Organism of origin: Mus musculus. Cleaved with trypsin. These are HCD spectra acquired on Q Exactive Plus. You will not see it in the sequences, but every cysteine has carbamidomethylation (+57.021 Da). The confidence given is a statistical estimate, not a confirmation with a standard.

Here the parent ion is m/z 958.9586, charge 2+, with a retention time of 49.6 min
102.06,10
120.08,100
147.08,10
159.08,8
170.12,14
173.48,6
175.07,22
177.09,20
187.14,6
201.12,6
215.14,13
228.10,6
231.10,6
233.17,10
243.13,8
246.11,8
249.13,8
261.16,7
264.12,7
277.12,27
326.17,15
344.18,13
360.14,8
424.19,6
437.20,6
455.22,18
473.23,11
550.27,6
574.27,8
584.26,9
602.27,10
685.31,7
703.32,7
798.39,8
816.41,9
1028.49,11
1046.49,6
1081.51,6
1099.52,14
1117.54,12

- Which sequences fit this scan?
  ELTEEK[hydroxyisobutyryl]ETAFEFLSSA (confidence 0.90)

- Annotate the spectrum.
  - 120.08: imm F
- 277.12: int(FE)
- 175.07: int(SS)
- 177.09: y2
- 455.22: b4-18
- 326.17: b3-18
- 1099.52: b9-18
- 215.14: a2
- 344.18: b3
- 1117.54: b9
- 1028.49: b8-18
- 473.23: b4
- 602.27: b5
- 102.06: a1
- 147.08: int(SS-28)
- 233.17: int(FL-28)
- 816.41: b6
- 584.26: b5-18
- 360.14: int(TEE)
- 798.39: b6-18
- 249.13: int(FE-28)
- 574.27: a5
- 246.11: y3-18
- 243.13: b2
- 159.08: y2-18
- 264.12: y3
- 261.16: int(FL)
- 550.27: b9-18^2
- 1046.49: b8
- 424.19: int(FEF)
- 231.10: int(TE)
- 201.12: int(LS)

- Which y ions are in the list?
  y2 and y3.

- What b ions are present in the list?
  b2, b3, b4, b5, b6, b8 and b9.

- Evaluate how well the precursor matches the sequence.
  Theoretical m/z 958.9542; mass error +4.6 ppm.

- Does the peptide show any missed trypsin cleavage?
  No missed sites.